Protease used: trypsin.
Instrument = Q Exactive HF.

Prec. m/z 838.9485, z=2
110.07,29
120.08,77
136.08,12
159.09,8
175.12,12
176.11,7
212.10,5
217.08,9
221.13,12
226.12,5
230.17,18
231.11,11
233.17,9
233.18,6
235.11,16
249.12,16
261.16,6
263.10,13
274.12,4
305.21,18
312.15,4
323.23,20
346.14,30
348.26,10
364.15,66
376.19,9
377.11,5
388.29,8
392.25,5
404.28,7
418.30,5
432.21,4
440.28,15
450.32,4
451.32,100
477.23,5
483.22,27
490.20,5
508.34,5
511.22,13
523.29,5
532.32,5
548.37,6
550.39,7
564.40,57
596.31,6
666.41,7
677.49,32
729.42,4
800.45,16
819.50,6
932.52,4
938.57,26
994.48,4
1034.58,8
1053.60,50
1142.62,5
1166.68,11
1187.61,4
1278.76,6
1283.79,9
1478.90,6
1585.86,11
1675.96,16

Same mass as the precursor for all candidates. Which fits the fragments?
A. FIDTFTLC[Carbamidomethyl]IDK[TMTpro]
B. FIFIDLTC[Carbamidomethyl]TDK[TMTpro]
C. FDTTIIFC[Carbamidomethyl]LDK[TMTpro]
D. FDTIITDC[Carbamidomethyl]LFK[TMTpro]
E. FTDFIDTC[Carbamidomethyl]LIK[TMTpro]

E.

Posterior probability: 99%
Peak annotations:
* 120.08 = imm. F
* 217.08 = internal TD
* 221.13 = a(2)
* 231.11 = b(2)-H2O
* 233.17 = internal FI-CO
* 235.11 = internal DF-CO
* 249.12 = b(2)
* 261.16 = internal FI
* 263.10 = internal DF
* 274.12 = internal C[Carbamidomethyl]L
* 305.21 = intact tag
* 346.14 = b(3)-H2O
* 364.15 = b(3)
* 376.19 = internal DFI
* 377.11 = internal DTC[Carbamidomethyl]
* 451.32 = y(1)
* 477.23 = internal TDFI
* 483.22 = a(4)
* 490.20 = internal IDTC[Carbamidomethyl]
* 511.22 = b(4)
* 564.40 = y(2)
* 677.49 = y(3)
* 938.57 = y(5)
* 1053.60 = y(6)
* 1166.68 = y(7)